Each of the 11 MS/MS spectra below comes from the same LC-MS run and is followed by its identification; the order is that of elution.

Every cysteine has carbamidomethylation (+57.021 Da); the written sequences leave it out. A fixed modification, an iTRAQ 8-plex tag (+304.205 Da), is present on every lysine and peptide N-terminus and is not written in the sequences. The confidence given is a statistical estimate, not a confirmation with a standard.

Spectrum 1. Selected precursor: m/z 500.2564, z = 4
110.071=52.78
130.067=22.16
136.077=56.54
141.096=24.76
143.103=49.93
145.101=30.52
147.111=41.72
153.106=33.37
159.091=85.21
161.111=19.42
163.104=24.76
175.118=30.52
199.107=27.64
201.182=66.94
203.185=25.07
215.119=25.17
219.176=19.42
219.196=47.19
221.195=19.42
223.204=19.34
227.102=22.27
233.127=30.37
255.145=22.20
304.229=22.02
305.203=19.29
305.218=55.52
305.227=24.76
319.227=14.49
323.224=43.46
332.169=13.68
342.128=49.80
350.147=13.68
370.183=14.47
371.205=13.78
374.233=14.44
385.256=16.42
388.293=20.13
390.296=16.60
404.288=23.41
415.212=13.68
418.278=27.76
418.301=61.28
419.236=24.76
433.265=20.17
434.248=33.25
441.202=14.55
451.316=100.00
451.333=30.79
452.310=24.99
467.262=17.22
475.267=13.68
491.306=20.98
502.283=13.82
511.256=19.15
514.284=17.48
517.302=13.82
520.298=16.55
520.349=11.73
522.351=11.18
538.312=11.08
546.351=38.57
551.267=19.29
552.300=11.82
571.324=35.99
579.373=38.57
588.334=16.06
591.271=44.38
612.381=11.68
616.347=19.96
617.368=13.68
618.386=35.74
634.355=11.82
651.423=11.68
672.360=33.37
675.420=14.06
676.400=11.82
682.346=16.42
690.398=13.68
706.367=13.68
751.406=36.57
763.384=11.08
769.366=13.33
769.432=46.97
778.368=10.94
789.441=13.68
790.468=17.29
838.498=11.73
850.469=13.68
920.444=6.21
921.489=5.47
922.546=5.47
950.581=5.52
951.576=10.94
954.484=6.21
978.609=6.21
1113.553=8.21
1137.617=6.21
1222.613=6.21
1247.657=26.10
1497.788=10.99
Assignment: LQENPEDVPTGELPR
ID confidence: firm
Other contenders: nothing close
Calculated mass: 1997.0372 Da
Peak identities:
y1 175.12
y3 385.26
y5 571.32
y6 672.36
y7 769.43
b1 418.30
b2 546.35
b4 789.44
y2-NH3 255.15
y7-H2O 751.41
y8-H2O 850.47
b7-NH3 1113.55
a1 390.30

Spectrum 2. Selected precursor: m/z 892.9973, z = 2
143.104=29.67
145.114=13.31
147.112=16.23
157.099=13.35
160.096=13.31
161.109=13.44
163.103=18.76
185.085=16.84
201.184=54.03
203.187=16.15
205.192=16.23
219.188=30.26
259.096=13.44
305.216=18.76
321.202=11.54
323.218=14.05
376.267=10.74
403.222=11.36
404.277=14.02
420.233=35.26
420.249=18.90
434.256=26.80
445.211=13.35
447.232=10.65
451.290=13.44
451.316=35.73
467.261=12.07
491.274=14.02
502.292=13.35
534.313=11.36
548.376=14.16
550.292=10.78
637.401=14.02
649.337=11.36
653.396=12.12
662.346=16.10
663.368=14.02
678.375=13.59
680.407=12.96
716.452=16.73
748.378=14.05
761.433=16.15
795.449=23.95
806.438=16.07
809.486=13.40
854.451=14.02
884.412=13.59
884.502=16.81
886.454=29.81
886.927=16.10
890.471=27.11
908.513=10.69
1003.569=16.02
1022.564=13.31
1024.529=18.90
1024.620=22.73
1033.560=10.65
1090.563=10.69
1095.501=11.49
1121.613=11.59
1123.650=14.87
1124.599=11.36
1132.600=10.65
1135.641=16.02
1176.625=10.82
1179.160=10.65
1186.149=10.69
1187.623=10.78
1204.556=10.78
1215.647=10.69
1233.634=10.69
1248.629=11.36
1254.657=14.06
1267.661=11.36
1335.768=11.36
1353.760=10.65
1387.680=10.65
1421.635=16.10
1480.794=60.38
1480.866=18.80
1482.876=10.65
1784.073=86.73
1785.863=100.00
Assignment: DLEVELETTK
ID confidence: good
Other contenders: nothing close
Calculated mass: 1784.0029 Da
Peak identities:
y1 451.32
y7 1123.65
b1 420.23
b4 761.43
b5 890.47
b6 1003.57
b7 1132.60
b8 1233.63
b8-H2O 1215.65
prec-NH3²⁺ 884.50

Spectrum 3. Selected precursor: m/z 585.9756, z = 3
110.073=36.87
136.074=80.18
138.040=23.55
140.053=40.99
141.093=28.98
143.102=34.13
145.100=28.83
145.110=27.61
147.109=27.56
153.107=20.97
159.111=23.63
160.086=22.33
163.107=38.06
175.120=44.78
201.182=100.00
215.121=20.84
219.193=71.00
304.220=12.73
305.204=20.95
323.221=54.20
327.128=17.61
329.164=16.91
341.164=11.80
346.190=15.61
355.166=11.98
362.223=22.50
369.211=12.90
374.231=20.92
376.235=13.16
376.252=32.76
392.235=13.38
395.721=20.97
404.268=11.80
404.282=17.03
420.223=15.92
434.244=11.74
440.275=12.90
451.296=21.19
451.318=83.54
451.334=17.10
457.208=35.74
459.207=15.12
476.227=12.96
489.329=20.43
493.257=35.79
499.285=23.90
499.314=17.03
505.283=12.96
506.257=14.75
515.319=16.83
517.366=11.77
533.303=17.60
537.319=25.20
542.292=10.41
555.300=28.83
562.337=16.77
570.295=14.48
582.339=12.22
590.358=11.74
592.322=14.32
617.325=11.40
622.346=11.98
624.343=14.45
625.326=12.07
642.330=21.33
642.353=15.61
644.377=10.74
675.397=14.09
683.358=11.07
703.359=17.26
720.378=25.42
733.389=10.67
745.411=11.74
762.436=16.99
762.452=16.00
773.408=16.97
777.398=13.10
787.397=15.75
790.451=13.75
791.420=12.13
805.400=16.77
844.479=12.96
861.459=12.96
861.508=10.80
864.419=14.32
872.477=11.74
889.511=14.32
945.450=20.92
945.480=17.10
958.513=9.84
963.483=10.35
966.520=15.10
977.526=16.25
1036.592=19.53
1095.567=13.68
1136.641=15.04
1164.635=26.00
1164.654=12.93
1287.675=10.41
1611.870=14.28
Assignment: AREEVFQVFGNR
ID confidence: firm
Other contenders: nothing close
Calculated mass: 1754.9371 Da
Peak identities:
y1 175.12
y3 346.19
y4 493.26
y5 592.32
y6 720.38
y8 966.52
y9 1095.57
b1 376.25
b4 790.45
b4²⁺ 395.72
b5 889.51
b6 1036.59
b7 1164.64
b11²⁺ 791.42
y3-NH3 329.16
y4-NH3 476.23
y6-NH3 703.36
b2-NH3 515.32
b3-NH3 644.38
b4-NH3 773.41
b5-NH3 872.48
a7 1136.64

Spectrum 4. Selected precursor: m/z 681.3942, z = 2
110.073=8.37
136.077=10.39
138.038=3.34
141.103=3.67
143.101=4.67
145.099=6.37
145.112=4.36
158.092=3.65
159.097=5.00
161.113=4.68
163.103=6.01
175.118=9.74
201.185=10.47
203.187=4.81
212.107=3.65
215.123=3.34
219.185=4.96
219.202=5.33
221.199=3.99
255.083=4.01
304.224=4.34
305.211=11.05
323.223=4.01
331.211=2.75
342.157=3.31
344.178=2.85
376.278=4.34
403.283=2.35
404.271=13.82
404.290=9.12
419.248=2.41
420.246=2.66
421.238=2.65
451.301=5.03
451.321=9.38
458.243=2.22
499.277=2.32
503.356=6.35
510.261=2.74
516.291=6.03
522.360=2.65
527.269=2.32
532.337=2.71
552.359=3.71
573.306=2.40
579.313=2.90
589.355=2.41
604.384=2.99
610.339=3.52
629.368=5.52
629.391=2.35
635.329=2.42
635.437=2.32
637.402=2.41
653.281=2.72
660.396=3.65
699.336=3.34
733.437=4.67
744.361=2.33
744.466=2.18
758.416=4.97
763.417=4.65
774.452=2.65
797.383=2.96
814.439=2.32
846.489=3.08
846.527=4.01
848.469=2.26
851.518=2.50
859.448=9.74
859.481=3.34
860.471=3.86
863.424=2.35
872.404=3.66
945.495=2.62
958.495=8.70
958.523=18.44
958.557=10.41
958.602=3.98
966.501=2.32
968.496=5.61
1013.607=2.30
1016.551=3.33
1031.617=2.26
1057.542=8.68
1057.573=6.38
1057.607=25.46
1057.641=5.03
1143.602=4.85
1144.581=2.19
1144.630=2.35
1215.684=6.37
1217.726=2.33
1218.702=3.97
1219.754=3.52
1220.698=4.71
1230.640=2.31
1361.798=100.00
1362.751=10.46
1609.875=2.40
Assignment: VVTELANVGR
ID confidence: good
Other contenders: nothing close
Calculated mass: 1360.7981 Da; Protein's organism: Arachis hypogaea
Peak identities:
y1 175.12
y3 331.21
y5 516.29
y6 629.37
y7 758.42
y8 859.45
y9 958.52
b2 503.36
b4 733.44
b5 846.53
b7 1031.62
y1-NH3 158.09
y8-H2O²⁺ 421.24
b7-H2O 1013.61
prec 1361.80
intact tag 305.21

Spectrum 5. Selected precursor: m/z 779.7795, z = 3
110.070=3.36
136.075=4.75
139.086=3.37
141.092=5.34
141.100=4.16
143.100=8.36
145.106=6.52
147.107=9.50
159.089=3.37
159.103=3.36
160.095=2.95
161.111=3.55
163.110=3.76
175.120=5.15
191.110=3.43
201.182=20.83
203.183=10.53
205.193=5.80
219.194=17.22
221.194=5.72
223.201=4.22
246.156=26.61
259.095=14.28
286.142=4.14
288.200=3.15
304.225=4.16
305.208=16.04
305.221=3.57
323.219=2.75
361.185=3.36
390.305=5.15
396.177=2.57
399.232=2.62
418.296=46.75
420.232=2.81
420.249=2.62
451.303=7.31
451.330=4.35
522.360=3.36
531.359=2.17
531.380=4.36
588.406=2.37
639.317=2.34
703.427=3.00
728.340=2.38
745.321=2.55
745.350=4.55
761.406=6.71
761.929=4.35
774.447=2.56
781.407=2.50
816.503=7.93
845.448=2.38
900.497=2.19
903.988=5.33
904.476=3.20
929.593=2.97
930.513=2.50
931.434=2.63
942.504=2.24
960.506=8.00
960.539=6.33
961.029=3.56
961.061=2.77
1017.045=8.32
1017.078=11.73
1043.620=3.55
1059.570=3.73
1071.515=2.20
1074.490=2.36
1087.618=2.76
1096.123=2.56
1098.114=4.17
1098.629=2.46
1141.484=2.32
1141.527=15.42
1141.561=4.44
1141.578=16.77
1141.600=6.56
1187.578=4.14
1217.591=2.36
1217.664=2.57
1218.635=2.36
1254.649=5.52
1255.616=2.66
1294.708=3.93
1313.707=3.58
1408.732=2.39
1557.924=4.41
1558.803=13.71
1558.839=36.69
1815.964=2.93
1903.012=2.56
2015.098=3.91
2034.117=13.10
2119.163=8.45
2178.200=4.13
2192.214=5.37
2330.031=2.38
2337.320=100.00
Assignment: IIGIDLNPNRFEEAK
ID confidence: firm
Other contenders: nothing close
Calculated mass: 2336.3314 Da
Peak identities:
y2 522.36
y8 1294.71
y9 1408.73
y10²⁺ 761.41
y13²⁺ 903.99
y14²⁺ 960.54
b1 418.30
b2 531.38
b3 588.41
b5 816.50
b6 929.59
b7 1043.62
b11 1557.92
b13 1815.96
y14-NH3 1903.01
a1 390.31
prec 2337.32

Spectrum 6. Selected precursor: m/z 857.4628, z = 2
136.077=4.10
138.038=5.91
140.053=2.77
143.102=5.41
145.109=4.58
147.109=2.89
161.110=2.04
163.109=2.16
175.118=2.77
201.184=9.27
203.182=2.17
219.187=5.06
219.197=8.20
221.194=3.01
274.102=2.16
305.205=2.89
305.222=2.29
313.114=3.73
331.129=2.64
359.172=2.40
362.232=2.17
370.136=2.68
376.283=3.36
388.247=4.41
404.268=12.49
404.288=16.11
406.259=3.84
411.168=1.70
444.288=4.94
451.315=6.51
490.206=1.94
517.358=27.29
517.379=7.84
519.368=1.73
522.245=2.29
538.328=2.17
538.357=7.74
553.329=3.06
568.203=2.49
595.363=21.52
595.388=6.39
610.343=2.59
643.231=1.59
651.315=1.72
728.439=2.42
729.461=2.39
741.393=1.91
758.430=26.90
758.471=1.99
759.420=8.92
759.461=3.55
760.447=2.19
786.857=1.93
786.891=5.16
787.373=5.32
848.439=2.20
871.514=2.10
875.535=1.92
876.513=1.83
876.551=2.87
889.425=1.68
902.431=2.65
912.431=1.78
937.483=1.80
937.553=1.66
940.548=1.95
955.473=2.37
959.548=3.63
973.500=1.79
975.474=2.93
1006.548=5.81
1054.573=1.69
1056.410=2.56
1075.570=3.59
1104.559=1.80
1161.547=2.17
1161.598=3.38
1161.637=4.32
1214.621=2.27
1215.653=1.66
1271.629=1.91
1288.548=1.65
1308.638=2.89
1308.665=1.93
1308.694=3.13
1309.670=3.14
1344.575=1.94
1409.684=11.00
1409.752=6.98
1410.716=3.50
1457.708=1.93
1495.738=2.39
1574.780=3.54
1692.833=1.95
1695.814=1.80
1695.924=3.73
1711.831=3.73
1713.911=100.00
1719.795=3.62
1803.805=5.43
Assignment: TFGMDVVSEVGLR
ID confidence: good
Other contenders: nothing close
Calculated mass: 1712.9074 Da
Peak identities:
y1 175.12
y4 444.29
y10 1104.56
y11 1161.60
y12 1308.67
b1 406.26
b2 553.33
b3 610.34
b4 741.39
b6 955.47
b7 1054.57
b6-H2O 937.48
prec-H2O²⁺ 848.44
prec 1713.91

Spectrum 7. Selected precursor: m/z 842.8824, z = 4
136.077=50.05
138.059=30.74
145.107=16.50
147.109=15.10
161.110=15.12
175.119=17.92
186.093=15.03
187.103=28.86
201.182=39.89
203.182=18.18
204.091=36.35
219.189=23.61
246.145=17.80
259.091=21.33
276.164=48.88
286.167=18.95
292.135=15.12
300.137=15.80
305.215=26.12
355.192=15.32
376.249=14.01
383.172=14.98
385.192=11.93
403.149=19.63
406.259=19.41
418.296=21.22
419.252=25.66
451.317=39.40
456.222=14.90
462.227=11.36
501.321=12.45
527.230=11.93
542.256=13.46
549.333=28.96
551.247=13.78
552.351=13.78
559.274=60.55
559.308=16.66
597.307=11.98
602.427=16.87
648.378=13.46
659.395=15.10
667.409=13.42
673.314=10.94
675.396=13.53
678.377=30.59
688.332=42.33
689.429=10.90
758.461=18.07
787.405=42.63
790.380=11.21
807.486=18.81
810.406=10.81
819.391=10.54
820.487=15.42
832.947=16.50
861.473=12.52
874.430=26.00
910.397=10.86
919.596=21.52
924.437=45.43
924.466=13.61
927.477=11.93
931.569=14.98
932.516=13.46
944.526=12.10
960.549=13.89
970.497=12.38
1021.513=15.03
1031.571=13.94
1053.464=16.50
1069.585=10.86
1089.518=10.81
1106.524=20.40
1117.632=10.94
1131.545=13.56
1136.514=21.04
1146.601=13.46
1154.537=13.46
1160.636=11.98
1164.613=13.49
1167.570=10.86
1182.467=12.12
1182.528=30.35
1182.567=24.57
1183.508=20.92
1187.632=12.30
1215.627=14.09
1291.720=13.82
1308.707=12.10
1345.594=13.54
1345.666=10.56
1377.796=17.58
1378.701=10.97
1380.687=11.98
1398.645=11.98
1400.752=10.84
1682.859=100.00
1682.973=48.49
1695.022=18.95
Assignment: MLEM(ox)DEEYQGNVEASGEDFSVEPADTR
ID confidence: good
Other contenders: nothing close
Calculated mass: 3367.4651 Da
Peak identities:
y1 175.12
y2 276.16
y4 462.23
y5 559.27
y6 688.33
y7 787.41
y8 874.43
y9 1021.51
y10 1136.51
b2 549.33
b3 678.38
y5-NH3 542.26
y7-H2O²⁺ 385.19
imm Y 136.08

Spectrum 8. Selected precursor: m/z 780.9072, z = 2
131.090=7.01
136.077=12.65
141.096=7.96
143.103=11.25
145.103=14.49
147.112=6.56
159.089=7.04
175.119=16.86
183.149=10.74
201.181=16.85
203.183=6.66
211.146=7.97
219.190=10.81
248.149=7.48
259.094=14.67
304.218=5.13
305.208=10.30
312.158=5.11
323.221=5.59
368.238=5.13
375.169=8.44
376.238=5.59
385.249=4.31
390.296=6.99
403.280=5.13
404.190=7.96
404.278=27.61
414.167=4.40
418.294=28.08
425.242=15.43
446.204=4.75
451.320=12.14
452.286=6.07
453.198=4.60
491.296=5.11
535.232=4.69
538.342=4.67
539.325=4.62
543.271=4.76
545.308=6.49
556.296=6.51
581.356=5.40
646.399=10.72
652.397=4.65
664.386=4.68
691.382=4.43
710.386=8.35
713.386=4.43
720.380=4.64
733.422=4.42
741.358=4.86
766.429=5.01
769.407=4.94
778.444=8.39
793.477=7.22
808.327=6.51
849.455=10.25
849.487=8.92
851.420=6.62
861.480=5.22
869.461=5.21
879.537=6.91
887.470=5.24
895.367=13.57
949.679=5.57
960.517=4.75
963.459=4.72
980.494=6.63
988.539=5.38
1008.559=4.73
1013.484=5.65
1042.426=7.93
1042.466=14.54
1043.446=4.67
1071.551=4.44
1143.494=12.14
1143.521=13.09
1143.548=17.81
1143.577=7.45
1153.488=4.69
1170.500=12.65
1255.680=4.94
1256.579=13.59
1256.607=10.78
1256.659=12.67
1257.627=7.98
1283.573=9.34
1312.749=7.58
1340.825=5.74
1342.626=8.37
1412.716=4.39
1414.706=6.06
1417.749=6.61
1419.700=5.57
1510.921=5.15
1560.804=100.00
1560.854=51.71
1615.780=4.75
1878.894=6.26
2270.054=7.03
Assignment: LYEMFMGPLR
ID confidence: good
Other contenders: nothing close
Calculated mass: 1559.8147 Da
Peak identities:
y1 175.12
y3 385.25
y6 720.38
y7 851.42
y9 1143.52
b1 418.29
b2 581.36
y4-NH3 425.24
a1 390.30
prec 1560.80
imm Y 136.08
intact tag 305.21

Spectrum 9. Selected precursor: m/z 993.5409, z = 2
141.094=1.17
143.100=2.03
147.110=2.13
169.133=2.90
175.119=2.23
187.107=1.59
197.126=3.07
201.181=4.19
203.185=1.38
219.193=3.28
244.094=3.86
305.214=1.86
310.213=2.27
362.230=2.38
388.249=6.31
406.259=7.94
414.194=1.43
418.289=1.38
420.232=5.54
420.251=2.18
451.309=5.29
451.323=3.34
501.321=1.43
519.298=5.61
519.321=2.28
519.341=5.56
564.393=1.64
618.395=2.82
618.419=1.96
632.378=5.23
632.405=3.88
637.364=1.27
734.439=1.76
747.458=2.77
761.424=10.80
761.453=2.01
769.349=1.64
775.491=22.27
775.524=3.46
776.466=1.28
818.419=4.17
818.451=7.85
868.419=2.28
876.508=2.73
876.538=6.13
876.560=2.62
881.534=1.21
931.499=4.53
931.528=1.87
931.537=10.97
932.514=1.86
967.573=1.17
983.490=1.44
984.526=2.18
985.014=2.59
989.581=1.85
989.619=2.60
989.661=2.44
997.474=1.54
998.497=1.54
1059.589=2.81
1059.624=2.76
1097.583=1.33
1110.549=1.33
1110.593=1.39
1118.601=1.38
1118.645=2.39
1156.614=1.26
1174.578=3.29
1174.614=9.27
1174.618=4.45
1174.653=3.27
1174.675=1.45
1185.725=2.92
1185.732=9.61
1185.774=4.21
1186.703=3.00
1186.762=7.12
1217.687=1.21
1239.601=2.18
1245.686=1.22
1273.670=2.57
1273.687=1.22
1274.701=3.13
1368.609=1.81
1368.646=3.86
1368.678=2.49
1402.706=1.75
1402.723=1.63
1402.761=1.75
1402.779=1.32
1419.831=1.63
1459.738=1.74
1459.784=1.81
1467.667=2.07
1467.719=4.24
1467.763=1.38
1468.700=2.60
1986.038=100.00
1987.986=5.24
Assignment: TIVEELEVMGFSTAR
ID confidence: good
Other contenders: nothing close
Calculated mass: 1985.0446 Da; Protein's organism: Arachis hypogaea
Peak identities:
y1 175.12
y8 868.42
y9 997.47
y10 1110.55
y11 1239.60
y12 1368.65
y13 1467.72
b1 406.26
b2 519.34
b3 618.42
b4 747.46
b5 876.51
b6 989.58
b7 1118.65
b8 1217.69
prec-H2O²⁺ 984.53
prec-NH3²⁺ 985.01
prec 1986.04
intact tag 305.21
Another precursor seems to contribute: DVLEGIQDVEGVSFPVLTPNLK, 3+, precursor 993.24. Ions: b5 818.45, y5 876.54, b6 931.54, b8 1174.62, b9 1273.69

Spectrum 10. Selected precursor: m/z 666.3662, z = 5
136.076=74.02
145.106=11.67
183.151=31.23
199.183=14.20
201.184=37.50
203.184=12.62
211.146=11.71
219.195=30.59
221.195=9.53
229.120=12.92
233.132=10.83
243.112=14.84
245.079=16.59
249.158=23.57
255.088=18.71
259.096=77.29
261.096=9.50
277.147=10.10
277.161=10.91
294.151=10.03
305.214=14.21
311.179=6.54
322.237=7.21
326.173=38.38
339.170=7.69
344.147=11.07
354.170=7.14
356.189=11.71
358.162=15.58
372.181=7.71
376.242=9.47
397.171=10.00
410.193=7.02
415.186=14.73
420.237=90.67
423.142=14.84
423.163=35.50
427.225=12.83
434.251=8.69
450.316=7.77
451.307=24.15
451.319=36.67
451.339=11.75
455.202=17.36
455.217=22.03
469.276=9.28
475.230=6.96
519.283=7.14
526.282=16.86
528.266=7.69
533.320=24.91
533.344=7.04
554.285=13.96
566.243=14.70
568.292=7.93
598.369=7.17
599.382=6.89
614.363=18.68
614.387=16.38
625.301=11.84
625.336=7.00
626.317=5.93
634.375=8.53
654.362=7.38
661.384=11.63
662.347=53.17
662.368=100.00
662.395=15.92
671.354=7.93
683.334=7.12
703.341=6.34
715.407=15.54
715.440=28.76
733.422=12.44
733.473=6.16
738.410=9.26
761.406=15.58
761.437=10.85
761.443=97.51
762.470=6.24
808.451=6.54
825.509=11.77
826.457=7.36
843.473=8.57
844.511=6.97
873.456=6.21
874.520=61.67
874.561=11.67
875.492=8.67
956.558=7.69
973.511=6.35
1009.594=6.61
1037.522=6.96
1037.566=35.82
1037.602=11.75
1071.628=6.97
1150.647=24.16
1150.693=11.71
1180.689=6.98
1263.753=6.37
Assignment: DIEVLYLIEPIDEVAIQNLQTYK
ID confidence: firm
Other contenders: nothing close
Calculated mass: 3326.8475 Da
Peak identities:
y1 451.32
y2 614.39
y3 715.44
y4 843.47
y5 956.56
b1 420.24
b2 533.32
b3 662.37
b4 761.44
b5 874.52
b6 1037.57
b7 1150.65
b8 1263.75
y4-NH3 826.46
a3 634.38
a6 1009.59
int. PID 326.17
int. DEV 344.15
int. IDE 358.16
int. DEVA 415.19
int. EPID 455.22
int. IQNL 469.28
int. YLIE 519.28
int. PIDEV 554.29
imm Y 136.08
intact tag 305.21

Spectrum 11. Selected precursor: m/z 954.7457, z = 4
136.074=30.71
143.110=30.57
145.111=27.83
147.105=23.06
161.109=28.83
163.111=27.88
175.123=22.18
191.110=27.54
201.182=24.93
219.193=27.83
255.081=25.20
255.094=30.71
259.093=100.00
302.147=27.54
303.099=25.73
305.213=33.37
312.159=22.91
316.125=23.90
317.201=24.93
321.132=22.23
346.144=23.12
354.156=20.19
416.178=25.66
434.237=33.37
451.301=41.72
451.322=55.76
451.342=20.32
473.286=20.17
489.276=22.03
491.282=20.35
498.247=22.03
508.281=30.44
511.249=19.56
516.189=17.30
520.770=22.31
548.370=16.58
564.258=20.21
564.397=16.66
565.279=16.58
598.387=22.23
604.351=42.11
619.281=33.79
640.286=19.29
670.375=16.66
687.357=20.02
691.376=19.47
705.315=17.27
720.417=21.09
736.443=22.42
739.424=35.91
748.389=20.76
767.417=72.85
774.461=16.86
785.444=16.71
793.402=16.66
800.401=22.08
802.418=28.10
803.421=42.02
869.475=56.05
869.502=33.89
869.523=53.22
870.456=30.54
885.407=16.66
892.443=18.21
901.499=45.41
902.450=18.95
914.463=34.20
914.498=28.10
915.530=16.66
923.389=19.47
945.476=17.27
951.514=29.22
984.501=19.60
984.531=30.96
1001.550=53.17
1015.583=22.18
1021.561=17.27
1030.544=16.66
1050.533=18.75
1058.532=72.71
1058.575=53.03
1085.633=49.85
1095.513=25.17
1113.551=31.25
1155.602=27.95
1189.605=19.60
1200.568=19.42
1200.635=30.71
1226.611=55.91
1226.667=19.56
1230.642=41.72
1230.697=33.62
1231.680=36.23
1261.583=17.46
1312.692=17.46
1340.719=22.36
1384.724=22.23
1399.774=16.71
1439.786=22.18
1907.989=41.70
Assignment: EGLYFSGPALVFEGEESMIAAISEDPSSFK
ID confidence: good
Other contenders: nothing close
Calculated mass: 3814.9113 Da
Peak identities:
y1 451.32
y2 598.39
y5 869.50
y6 984.53
y7 1113.55
y10 1384.72
b2 491.28
b3 604.35
b4 767.42
b5 914.50
b7 1058.53
b8 1155.60
a4 739.42
a7 1030.54
imm Y 136.07
intact tag 305.21

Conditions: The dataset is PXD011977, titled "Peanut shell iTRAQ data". The sample material stems from Arachis hypogaea. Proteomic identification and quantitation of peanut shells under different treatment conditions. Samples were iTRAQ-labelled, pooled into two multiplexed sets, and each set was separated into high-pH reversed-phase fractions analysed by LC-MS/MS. Experimental condition: run type: fraction series; material: shell; extract: high-pH reversed-phase peptide fraction; itraq channels: mixed treatment conditions. The protein sample was treated with trypsin for digestion. Acquired on TripleTOF 5600.